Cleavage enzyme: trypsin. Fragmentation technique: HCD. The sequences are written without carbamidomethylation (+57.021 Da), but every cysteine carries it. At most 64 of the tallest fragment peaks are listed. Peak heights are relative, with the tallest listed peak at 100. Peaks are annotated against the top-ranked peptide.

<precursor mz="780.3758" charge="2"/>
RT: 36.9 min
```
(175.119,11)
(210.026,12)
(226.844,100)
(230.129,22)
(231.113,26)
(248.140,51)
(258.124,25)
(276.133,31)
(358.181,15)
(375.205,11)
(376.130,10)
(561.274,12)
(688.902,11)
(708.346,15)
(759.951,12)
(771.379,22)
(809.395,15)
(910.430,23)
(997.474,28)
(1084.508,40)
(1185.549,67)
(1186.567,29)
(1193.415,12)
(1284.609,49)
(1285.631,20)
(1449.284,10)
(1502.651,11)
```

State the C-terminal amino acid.
A (alanine).

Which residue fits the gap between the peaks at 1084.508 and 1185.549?
For a gap of 101.041, the match is threonine (T), with residue mass 101.048.

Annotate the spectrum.
y6 561.27, y7 708.35, y8 809.40, y9 910.43, y10 997.47, y11 1084.51, y12 1185.55, y13 1284.61, b2 276.13, b3 375.21, b2-H2O 258.12, b3-NH3 358.18, a2 248.14, precursor-H2O++ 771.38

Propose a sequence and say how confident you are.
QFVTSSTTFNRGGSA
Conf.: almost certain, 99%

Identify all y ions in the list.
y6, y7, y8, y9, y10, y11, y12 and y13.

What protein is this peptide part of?
Fibrinogen A-alpha chain (O97641), residues 456 to 470; number of other genes with the same peptide: 1.